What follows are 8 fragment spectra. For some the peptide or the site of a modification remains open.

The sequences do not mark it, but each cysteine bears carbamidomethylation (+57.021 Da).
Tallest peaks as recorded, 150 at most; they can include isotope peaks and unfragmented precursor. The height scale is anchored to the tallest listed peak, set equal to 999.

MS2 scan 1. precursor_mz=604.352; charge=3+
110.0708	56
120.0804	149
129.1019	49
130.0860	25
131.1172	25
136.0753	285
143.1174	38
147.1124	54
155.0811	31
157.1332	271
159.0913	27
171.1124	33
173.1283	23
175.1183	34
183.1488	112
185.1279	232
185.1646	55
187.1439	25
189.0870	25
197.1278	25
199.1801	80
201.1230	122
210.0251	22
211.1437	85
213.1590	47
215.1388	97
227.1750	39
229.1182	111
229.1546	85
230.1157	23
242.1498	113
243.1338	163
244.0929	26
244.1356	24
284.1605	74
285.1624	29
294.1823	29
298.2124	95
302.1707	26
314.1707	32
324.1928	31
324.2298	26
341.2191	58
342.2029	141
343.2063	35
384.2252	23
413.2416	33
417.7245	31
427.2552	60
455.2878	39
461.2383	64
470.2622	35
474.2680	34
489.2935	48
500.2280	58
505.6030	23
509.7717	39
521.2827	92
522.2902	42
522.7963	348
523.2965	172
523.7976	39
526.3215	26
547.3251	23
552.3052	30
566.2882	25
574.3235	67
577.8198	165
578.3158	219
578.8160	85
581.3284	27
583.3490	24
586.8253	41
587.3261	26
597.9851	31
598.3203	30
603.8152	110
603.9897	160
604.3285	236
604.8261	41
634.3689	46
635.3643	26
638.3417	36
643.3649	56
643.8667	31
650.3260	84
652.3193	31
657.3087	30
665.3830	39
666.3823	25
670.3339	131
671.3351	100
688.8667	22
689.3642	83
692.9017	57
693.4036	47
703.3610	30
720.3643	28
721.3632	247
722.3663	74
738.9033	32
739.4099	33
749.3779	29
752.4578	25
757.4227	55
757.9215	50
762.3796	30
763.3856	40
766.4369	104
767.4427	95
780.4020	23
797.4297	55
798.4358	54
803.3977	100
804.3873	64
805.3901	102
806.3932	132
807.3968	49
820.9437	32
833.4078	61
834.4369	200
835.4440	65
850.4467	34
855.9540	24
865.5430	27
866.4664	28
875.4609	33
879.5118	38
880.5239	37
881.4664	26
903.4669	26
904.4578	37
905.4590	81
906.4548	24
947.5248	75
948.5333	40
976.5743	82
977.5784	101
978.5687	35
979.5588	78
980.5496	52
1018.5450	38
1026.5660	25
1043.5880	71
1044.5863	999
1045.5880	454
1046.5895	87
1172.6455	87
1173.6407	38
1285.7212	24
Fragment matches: 110.07 imm. H | 157.13 a2 | 183.15 PL-CO internal | 185.13 b2 | 185.16 VL-CO internal | 199.18 LI-CO internal | 201.12 EV-CO internal | 211.14 PL internal | 213.16 VL internal | 215.14 IE-CO internal | 227.18 LI internal | 229.12 EV internal | 242.15 LQ internal | 243.13 IE internal | 244.14 IE internal 13C | 298.21 b3 | 314.17 IAE internal | 324.19 IEV-H2O internal | 324.23 PLI internal | 341.22 VLQ internal | 342.20 IEV internal | 343.21 IEV internal 13C | 384.23 y3 | 417.72 y7++ | 427.26 b4 | 455.29 LIEV internal | 470.26 EVLQ internal | 474.27 y8++ | 521.28 y4 | 522.29 y4 13C | 522.80 y9++ | 523.30 y9++ 13C | 523.80 y9++ 13C2 | 526.32 b5 | 577.82 y10-H2O++ | 578.32 y10-NH3++ | 578.82 y10-NH3++ 13C | 586.83 y10++ | 587.33 y10++ 13C | 634.37 y11-H2O++ | 643.36 y11++ | 643.87 y11++ 13C | 650.33 y5 | 692.90 y12++ | 693.40 y12++ 13C | 703.36 y6-H2O | 721.36 y6 | 722.37 y6 13C | 757.42 y13++ | 757.92 y13++ 13C | 834.44 y7 | 835.44 y7 13C | 947.52 y8 | 948.53 y8 13C | 1026.57 y9-H2O | 1044.59 y9 | 1045.59 y9 13C | 1046.59 y9 13C2 | 1172.65 y10 | 1173.64 y10 13C | 1285.72 y11
Likeliest peptide: ALIEVLQPLIAEHQAR(+10), 0.99
Molecular formula: C75[13C]6H137N19[15N]4O23
Calculated monoisotopic mass: 1810.0340 Da
Protein: Tryptophan--tRNA ligase, cytoplasmic (WARS1, P23381)
Protein's organism: Homo sapiens
Order not shown by the fragments: A1-L2, Q14-R16

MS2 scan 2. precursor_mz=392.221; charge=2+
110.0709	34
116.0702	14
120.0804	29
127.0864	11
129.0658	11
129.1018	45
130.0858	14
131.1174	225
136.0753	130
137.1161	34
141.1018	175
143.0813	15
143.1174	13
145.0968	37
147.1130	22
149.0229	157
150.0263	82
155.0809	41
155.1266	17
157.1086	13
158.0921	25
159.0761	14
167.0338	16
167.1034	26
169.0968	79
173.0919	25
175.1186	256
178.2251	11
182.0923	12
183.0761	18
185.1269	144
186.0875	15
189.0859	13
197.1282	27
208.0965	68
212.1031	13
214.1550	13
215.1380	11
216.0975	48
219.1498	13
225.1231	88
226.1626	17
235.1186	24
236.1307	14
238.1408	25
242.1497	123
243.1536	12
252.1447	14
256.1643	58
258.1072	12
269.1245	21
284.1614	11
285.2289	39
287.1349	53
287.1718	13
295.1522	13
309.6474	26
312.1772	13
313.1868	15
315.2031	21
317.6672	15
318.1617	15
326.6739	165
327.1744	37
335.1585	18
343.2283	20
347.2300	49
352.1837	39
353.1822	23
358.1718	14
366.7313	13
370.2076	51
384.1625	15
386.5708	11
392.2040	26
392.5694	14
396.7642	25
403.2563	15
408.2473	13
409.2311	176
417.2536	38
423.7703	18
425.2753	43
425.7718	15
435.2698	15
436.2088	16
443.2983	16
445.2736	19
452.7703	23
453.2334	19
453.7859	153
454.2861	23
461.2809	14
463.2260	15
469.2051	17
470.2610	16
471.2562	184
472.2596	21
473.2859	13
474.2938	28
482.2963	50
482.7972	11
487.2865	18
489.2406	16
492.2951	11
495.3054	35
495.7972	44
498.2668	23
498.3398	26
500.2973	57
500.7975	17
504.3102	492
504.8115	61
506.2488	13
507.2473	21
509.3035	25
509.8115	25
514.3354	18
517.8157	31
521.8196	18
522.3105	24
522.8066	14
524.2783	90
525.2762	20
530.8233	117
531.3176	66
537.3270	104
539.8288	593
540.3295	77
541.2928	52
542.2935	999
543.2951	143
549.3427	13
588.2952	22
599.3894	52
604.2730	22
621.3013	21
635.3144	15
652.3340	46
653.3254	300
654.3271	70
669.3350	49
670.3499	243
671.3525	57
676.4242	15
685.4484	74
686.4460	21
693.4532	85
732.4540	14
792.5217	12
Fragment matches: 185.13 y1 | 214.16 a2 | 225.12 b2-NH3 | 236.13 y4++ | 242.15 b2 | 243.15 b2 13C | 256.16 y2 | 269.12 ATN-H2O internal | 287.13 ATN internal | 313.19 b3 | 326.67 y6-H2O++ | 327.17 y6-H2O++ 13C | 353.18 y3-NH3 | 358.17 ATNA internal | 370.21 y3 | 471.26 y4 | 472.26 y4 13C | 524.28 y5-H2O | 542.29 y5 | 543.30 y5 13C | 652.33 y6-H2O | 653.33 y6-NH3 | 654.33 y6-NH3 13C | 670.35 y6 | 671.35 y6 13C
Likeliest peptide: LQATNAR(+10), 0.99
Molecular formula: C25[13C]6H56N8[15N]4O11
Calculated monoisotopic mass: 782.4274 Da
Protein: Unconventional myosin-Va (MYO5A, Q9Y4I1)
Protein's organism: Homo sapiens
Order not shown by the fragments: none

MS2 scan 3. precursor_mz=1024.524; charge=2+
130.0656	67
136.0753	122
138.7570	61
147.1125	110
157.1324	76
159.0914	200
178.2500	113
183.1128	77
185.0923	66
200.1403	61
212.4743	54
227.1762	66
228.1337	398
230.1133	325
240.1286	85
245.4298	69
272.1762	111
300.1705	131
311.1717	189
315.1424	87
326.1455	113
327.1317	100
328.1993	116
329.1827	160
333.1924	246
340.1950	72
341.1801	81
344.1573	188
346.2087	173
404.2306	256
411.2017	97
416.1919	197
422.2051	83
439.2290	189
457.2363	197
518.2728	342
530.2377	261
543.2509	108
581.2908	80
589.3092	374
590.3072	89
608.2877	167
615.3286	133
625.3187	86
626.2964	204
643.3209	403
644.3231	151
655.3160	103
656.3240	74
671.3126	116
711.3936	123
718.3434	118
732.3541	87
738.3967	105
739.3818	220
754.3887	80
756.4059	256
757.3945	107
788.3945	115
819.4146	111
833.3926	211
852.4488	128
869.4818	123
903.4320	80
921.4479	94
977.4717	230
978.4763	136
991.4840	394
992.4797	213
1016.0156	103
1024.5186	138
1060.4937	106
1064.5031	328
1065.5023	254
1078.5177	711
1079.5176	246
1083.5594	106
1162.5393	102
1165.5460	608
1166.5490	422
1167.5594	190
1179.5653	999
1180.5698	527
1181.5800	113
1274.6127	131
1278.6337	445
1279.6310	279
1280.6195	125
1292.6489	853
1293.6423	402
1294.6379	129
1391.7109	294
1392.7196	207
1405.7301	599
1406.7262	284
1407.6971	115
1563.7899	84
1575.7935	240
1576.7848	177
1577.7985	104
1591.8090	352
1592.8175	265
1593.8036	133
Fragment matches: no assignments
Likeliest peptide: unassigned

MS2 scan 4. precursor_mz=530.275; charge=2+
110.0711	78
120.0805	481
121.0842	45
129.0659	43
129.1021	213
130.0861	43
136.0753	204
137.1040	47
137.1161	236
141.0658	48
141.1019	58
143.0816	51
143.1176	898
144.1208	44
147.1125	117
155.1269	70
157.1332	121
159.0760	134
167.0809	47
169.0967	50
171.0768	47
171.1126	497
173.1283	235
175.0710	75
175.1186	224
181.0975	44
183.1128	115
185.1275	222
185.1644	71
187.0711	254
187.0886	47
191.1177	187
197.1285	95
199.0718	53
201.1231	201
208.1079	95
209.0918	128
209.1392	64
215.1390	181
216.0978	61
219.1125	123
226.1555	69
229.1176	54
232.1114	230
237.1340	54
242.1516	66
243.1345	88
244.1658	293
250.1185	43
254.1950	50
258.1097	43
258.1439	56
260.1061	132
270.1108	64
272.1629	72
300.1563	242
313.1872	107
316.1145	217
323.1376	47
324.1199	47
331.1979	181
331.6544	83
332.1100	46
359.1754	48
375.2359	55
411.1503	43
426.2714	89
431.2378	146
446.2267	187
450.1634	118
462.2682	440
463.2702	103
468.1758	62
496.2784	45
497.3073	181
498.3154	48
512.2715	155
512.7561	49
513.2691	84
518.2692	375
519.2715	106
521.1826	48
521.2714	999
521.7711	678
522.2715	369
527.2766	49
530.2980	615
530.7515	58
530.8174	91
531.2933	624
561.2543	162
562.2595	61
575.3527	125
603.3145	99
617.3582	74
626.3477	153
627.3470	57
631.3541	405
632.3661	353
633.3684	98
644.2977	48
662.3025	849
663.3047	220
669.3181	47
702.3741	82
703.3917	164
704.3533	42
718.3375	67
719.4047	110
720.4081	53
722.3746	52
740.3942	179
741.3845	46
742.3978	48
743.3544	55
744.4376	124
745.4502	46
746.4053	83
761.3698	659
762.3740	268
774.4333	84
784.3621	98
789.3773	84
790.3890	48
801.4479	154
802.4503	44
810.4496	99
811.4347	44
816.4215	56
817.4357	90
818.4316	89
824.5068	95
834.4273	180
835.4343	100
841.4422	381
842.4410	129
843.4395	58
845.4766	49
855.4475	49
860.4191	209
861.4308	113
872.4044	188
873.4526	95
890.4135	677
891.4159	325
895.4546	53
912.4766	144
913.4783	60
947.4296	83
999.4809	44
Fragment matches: 120.08 imm. F | 121.08 imm. F 13C | 185.13 y1 | 191.12 a2 | 219.11 b2 | 313.19 y2 | 426.27 y3 | 497.31 y4 | 498.32 y4 13C | 521.27 precursor-H2O++ | 521.77 precursor-H2O++ 13C | 522.27 precursor-H2O++ 13C2 | 626.35 y5 | 627.35 y5 13C | 722.37 y6-H2O | 740.39 y6 | 841.44 y7 | 842.44 y7 13C | 843.44 y7 13C2 | 895.45 y8-NH3 | 912.48 y8 | 913.48 y8 13C
Likeliest peptide: FATNEAIQR(+10), 0.98
Molecular formula: C39[13C]6H72N10[15N]4O15
Calculated monoisotopic mass: 1058.5384 Da
Protein: Protein transport protein Sec16A (SEC16A, O15027)
Protein's organism: Homo sapiens
Order not shown by the fragments: none

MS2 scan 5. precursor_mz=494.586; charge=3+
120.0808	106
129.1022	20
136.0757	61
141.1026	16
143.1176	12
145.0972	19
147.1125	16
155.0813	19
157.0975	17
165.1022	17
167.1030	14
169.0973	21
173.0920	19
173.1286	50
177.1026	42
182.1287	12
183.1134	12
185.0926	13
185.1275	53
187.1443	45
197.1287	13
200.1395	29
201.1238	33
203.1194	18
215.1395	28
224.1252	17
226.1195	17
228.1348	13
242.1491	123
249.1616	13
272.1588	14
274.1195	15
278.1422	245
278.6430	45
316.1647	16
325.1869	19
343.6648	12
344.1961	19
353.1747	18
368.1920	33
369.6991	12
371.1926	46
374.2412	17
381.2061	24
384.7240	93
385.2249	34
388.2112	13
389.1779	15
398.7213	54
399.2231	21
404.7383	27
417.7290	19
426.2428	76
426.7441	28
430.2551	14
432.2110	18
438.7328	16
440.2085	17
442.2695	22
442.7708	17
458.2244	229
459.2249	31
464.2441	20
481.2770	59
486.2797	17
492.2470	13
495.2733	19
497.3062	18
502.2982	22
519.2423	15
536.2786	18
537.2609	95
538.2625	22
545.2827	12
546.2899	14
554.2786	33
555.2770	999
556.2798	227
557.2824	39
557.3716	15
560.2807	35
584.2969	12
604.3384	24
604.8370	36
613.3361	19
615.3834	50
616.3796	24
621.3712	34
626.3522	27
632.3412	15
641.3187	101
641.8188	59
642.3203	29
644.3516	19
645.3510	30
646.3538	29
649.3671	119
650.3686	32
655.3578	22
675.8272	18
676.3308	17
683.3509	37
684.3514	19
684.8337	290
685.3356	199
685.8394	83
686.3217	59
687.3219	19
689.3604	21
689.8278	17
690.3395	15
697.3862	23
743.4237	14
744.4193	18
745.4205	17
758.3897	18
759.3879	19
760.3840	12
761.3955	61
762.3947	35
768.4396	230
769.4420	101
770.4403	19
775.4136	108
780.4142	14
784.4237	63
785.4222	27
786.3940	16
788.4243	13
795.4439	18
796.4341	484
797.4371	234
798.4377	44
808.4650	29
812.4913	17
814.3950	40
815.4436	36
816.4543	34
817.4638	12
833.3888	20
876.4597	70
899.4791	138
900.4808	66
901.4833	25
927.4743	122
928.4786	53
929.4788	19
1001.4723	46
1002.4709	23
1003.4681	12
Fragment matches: 120.08 imm. F | 141.10 PA-CO internal | 157.10 PS-CO internal | 169.10 PA internal | 173.13 a2 | 183.11 b2-H2O | 185.09 PS internal | 185.13 y1 | 201.12 b2 | 242.15 y2 | 278.14 y5++ | 278.64 y5++ 13C | 316.16 PAF internal | 325.19 b6++ | 343.66 y6++ | 368.19 SNR(+10) internal | 371.19 y3 | 398.72 b7++ | 399.22 b7++ 13C | 458.22 y4 | 459.22 y4 13C | 464.24 b8++ | 481.28 b4 | 537.26 y5-H2O | 538.26 y5-H2O 13C | 555.28 y5 | 556.28 y5 13C | 557.28 y5 13C2 | 584.30 y10++ | 621.37 a6 | 632.34 b6-NH3 | 641.32 y11++ | 641.82 y11++ 13C | 642.32 y11++ 13C2 | 649.37 b6 | 650.37 b6 13C | 675.83 y12-H2O++ | 676.33 y12-H2O++ 13C | 684.83 y12++ | 685.34 y12++ 13C | 685.84 y12++ 13C2 | 686.32 y6 | 687.32 y6 13C | 768.44 a7 | 769.44 a7 13C | 770.44 a7 13C2 | 796.43 b7 | 797.44 b7 13C | 798.44 b7 13C2 | 833.39 y7 | 899.48 a8 | 900.48 a8 13C | 901.48 a8 13C2 | 927.47 b8 | 928.48 b8 13C | 929.48 b8 13C2 | 1001.47 y9 | 1002.47 y9 13C | 1003.47 y9 13C2
Likeliest peptide: LSNR(+10)PAFMPSEGR(+10), 0.99
Molecular formula: C50[13C]12H100N12[15N]8O19S
Calculated monoisotopic mass: 1480.7360 Da
Protein: Alpha-actinin-1 (ACTN1, P12814)
Protein's organism: Homo sapiens
Order not shown by the fragments: P5-A6

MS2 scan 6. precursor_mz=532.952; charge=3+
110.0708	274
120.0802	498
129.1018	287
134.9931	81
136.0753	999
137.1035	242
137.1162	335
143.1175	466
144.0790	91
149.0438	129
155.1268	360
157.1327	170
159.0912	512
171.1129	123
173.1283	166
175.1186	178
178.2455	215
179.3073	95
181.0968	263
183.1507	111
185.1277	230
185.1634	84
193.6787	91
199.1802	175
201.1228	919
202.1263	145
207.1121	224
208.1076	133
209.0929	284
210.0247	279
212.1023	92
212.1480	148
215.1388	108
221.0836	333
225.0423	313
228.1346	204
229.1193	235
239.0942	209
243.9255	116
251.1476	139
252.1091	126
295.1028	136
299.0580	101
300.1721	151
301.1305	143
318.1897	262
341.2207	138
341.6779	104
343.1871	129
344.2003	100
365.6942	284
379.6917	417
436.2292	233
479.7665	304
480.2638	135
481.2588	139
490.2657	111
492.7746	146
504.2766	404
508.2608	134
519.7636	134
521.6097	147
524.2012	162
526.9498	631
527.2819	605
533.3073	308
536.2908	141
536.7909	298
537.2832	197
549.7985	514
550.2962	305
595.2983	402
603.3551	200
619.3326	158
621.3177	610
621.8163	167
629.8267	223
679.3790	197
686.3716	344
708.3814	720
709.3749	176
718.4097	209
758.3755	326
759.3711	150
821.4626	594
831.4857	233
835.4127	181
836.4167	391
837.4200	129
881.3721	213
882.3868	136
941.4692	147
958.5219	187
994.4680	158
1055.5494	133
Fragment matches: 110.07 imm. H | 136.08 imm. Y | 137.12 y1-H2O | 155.13 y1 | 159.09 imm. W | 208.11 b2-H2O | 209.09 b2-NH3 | 228.13 LN internal | 252.11 NH internal | 300.17 LW internal | 301.13 WN internal | 318.19 y2 | 341.22 LLN internal | 379.69 b6-H2O++ | 436.23 b7-H2O++ | 479.77 y7++ | 480.26 y7++ 13C | 481.26 y3 | 490.27 y11+++ | 492.77 b8-H2O++ | 508.26 b4-NH3 | 526.95 precursor-H2O+++ | 527.28 precursor-H2O+++ 13C | 536.79 y8++ | 549.80 b9-H2O++ | 550.30 b9-H2O++ 13C | 595.30 y4 | 621.32 b5-H2O | 629.83 y9++ | 686.37 y10++ | 708.38 y5 | 758.38 b6-H2O | 821.46 y6 | 958.52 y7 | 1055.55 y8-NH3
Likeliest peptide: QPLWNHLLNYYK(+8), 0.99
Molecular formula: C71[13C]6H109N17[15N]2O18
Calculated monoisotopic mass: 1595.8340 Da
Protein: Regulator of nonsense transcripts 1 (UPF1, Q92900)
Protein's organism: Homo sapiens
Order not shown by the fragments: none

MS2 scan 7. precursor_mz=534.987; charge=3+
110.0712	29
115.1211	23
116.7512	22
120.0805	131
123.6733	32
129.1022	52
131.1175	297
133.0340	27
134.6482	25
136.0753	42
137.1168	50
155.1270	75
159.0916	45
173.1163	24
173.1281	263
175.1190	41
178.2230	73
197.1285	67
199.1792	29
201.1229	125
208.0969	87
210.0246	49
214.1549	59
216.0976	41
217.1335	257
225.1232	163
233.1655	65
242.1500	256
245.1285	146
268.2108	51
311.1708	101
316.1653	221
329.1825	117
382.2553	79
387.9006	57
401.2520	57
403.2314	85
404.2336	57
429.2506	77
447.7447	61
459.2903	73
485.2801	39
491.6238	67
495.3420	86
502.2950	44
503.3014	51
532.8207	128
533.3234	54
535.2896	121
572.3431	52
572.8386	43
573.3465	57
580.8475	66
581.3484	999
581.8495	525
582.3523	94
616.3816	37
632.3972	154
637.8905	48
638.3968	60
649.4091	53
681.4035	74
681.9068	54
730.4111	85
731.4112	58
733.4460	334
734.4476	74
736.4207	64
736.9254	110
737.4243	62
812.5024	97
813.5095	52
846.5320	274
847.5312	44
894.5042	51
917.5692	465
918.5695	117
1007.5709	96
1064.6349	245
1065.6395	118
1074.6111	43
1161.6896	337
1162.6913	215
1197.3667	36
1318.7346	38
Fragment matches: 110.07 imm. H | 120.08 imm. F | 137.12 y1-H2O | 155.13 y1 | 173.13 SL-CO internal | 201.12 SL internal | 214.15 a2 | 216.10 QS internal | 217.13 PF-CO internal | 225.12 b2-NH3 | 242.15 b2 | 245.13 PF internal | 268.21 y2 | 311.17 b3-H2O | 316.17 PFA internal | 329.18 b3 | 382.26 y3 | 429.25 LPFA internal | 459.29 y8++ | 495.34 y4 | 532.82 y9++ | 533.32 y9++ 13C | 572.34 y10-H2O++ | 581.35 y10++ | 581.85 y10++ 13C | 582.35 y10++ 13C2 | 632.40 y5 | 637.89 y11++ | 638.40 y11++ 13C | 681.40 y12++ | 681.91 y12++ 13C | 733.45 y6 | 734.45 y6 13C | 736.93 y13-NH3++ | 737.42 y13-NH3++ 13C | 846.53 y7 | 847.53 y7 13C | 917.57 y8 | 918.57 y8 13C | 1064.63 y9 | 1065.64 y9 13C | 1161.69 y10 | 1162.69 y10 13C
Likeliest peptide: LQSLPFALTHLNLK(+8), 0.99
Molecular formula: C69[13C]6H123N17[15N]2O19
Calculated monoisotopic mass: 1601.9385 Da
Protein: Protein scribble homolog (SCRIB, Q14160)
Protein's organism: Homo sapiens
Order not shown by the fragments: L1-Q2

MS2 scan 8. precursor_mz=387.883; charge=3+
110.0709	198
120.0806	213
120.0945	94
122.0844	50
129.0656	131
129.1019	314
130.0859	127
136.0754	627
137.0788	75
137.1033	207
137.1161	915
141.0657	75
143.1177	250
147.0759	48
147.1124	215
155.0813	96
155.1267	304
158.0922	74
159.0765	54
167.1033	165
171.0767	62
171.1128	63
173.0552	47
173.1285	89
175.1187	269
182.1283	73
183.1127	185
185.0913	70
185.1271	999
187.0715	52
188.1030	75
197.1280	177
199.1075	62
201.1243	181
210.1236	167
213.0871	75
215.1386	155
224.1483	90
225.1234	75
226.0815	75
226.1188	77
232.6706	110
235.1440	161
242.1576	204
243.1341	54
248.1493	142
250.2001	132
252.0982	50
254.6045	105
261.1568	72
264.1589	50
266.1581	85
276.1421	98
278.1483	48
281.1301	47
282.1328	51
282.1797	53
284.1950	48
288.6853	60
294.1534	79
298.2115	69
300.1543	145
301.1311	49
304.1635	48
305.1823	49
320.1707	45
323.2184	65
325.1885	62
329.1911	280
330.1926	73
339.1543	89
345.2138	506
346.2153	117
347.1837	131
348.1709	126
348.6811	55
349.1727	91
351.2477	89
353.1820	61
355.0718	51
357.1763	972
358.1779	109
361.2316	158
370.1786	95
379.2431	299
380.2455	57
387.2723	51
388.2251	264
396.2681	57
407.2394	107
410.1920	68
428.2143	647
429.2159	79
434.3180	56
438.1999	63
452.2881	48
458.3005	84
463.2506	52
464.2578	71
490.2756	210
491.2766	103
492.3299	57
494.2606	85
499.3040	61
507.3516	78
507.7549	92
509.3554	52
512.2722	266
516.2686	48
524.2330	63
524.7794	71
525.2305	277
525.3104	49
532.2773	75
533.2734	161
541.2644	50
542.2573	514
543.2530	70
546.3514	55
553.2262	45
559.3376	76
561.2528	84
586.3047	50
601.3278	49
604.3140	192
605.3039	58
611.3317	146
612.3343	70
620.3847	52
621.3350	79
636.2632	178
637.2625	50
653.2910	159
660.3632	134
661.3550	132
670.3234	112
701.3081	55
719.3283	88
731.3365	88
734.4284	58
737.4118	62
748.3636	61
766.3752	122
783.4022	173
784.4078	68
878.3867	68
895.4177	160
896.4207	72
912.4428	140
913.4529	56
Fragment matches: 185.13 y1 | 250.20 b2 | 300.15 y2 | 351.25 a3 | 357.18 y3 | 358.18 y3 13C | 361.23 b3-H2O | 379.24 b3 | 380.25 b3 13C | 428.21 y4 | 429.22 y4 13C | 492.33 b4 | 516.27 y9-NH3++ | 524.78 y9++ | 525.23 y5-NH3 | 542.26 y5 | 620.38 b5 | 653.29 y6-NH3 | 670.32 y6 | 734.43 b6 | 766.38 y7-NH3 | 783.40 y7 | 784.41 y7 13C | 895.42 y8-NH3 | 896.42 y8-NH3 13C | 912.44 y8 | 913.45 y8 13C
Likeliest peptide: IK(+8)ELQNAGDR(+10), 0.99
Molecular formula: C35[13C]12H82N10[15N]6O17
Calculated monoisotopic mass: 1160.6269 Da
Protein: Plectin (PLEC, Q15149)
Protein's organism: Homo sapiens
Order not shown by the fragments: none

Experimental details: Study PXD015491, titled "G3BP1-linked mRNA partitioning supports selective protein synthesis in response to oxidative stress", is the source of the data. Origin (species): Homo sapiens. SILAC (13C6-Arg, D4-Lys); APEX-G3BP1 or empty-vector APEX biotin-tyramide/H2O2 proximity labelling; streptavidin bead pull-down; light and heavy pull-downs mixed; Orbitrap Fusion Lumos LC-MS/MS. Recorded for this sample: strain: PC-3; material: cells; extract: streptavidin pull-down of APEX-biotinylated proteins; silac mix: light empty-vector APEX control and heavy APEX-G3BP1. Protein cleavage by trypsin. MS2 spectra: HCD, acquired on Orbitrap Fusion Lumos.